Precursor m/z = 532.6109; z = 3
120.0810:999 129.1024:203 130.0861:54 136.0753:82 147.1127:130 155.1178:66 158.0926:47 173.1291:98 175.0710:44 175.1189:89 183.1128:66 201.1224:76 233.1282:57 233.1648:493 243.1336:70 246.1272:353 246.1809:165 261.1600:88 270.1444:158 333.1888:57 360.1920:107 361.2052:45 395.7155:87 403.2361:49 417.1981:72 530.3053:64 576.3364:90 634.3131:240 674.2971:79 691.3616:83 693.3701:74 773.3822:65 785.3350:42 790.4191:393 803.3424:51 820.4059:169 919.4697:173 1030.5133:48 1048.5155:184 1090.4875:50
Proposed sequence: FLSSIEVEDSKDVK
Confidence in the match: high
PTMs: none
Formula: C70H114N16O26
Matched intensity: 60%
Bond coverage: 9 of 13
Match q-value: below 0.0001
Protein match: NAP1-related protein 2 (A0A3Q7HU18)
Residues: 99-112
Labelled peaks:
147.1127,y1+
246.1809,y2+
361.2052,y3+
576.3364,y5+
691.3616,y6+
820.4059,y7+
919.4697,y8+
1048.5155,y9+
261.1600,b2+
129.1024,y1-H2O+
130.0861,y1-NH3+
1030.5133,y9-H2O+
233.1648,a2+
173.1291,internal LS-CO
175.0710,internal SS
183.1128,internal LS-H2O
201.1224,internal LS
243.1336,internal IE
417.1981,internal SSIE
120.0810,immonium F

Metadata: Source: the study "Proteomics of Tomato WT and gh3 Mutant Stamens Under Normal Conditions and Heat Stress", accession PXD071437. Sample species: Solanum lycopersicum. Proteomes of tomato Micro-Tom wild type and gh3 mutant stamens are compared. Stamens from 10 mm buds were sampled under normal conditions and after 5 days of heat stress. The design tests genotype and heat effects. Recorded for this sample: strain: Micro-Tom; material: stamens from 10 mm floral buds. Protein cleavage by trypsin. Source instrument: Q Exactive.